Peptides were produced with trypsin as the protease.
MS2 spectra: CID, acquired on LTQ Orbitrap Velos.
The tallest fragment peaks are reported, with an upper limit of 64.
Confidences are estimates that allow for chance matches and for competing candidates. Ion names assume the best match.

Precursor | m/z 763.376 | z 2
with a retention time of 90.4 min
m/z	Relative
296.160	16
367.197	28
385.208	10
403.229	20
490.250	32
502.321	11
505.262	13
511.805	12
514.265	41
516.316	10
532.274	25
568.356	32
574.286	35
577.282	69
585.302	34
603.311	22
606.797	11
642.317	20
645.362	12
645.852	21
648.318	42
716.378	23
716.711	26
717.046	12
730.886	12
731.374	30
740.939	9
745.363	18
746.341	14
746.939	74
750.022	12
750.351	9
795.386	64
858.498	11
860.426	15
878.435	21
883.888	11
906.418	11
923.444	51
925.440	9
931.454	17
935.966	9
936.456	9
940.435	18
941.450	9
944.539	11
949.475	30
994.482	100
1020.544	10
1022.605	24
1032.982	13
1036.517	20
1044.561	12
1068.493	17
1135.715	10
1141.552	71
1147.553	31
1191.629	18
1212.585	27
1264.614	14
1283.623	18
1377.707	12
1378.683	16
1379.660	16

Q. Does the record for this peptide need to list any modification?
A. No.

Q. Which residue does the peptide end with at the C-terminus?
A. Lysine, K.

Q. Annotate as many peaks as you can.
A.
296.16	b3-H2O
367.20	b4-H2O
385.21	b4
490.25	y4
514.27	b5-H2O
532.27	b5
577.28	y5
585.30	b6-H2O
603.31	b6
606.80	y11^2
642.32	y12^2
648.32	y6
731.37	b7
795.39	y7
860.43	b8-H2O
878.44	b8
906.42	y8-NH3
923.44	y8
949.48	b9
994.48	y9
1036.52	b10
1141.55	y10
1212.59	y11
1264.61	b12
1283.62	y12

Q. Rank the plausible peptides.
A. ELAAFAQFASDLDK [firm, 99%]